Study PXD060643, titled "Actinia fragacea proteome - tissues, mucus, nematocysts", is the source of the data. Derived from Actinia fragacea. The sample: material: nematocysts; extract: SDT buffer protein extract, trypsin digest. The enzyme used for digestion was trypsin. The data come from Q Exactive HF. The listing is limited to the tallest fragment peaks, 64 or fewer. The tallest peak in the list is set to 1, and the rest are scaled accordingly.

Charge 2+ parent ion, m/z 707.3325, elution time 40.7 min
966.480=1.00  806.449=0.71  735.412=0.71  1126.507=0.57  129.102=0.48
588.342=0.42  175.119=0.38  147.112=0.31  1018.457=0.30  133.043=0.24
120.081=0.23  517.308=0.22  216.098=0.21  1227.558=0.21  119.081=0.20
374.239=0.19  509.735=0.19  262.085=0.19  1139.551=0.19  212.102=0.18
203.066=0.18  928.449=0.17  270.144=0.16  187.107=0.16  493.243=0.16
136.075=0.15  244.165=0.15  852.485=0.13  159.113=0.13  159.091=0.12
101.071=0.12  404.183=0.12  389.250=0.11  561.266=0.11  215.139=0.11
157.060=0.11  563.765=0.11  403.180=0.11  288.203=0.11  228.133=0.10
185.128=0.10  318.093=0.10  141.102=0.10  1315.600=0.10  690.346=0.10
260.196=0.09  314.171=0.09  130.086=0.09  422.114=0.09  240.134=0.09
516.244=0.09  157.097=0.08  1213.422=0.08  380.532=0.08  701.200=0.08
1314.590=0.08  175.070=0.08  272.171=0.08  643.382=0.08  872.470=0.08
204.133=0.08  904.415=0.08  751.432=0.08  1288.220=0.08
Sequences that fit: {"VSTC[Carbamidomethyl]C[Carbamidomethyl]AFAQTLR": "very strong"}
Chemical formula: C58H96N18O19S2
Theoretical neutral mass: 1412.6541 Da
Mass error: -2.6 ppm
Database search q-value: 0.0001
Precursor neutral mass: 1412.650 Da
Explained peaks:
966.480=1.00[y8]  806.449=0.71[y7]  735.412=0.71[y6]  1126.507=0.57[y9]  129.102=0.48[n/a]
588.342=0.42[y5]  175.119=0.38[y1]  147.112=0.31[n/a]  1018.457=0.30[n/a]  133.043=0.24[imm. C(cam)]
120.081=0.23[imm. F]  517.308=0.22[y4]  216.098=0.21[n/a]  1227.558=0.21[y10]  119.081=0.20[n/a]
374.239=0.19[n/a]  509.735=0.19[n/a]  262.085=0.19[int(TC[Carbamidomethyl])]  1139.551=0.19[n/a]  212.102=0.18[n/a]
203.066=0.18[n/a]  928.449=0.17[n/a]  270.144=0.16[b3-H2O]  187.107=0.16[b2]  493.243=0.16[n/a]
136.075=0.15[n/a]  244.165=0.15[n/a]  852.485=0.13[n/a]  159.113=0.13[a2]  159.091=0.12[n/a]
101.071=0.12[imm. Q]  404.183=0.12[n/a]  389.250=0.11[y3]  561.266=0.11[n/a]  215.139=0.11[int(TL)]
157.060=0.11[n/a]  563.765=0.11[y9^2]  403.180=0.11[n/a]  288.203=0.11[y2]  228.133=0.10[n/a]
185.128=0.10[n/a]  318.093=0.10[n/a]  141.102=0.10[n/a]  1315.600=0.10[y11 M+1]  690.346=0.10[n/a]
260.196=0.09[n/a]  314.171=0.09[n/a]  130.086=0.09[n/a]  422.114=0.09[int(TC[Carbamidomethyl]C[Carbamidomethyl])]  240.134=0.09[n/a]
516.244=0.09[n/a]  157.097=0.08[n/a]  1213.422=0.08[n/a]  380.532=0.08[n/a]  701.200=0.08[n/a]
1314.590=0.08[y11]  175.070=0.08[n/a]  272.171=0.08[n/a]  643.382=0.08[n/a]  872.470=0.08[n/a]
204.133=0.08[n/a]  904.415=0.08[n/a]  751.432=0.08[n/a]  1288.220=0.08[n/a]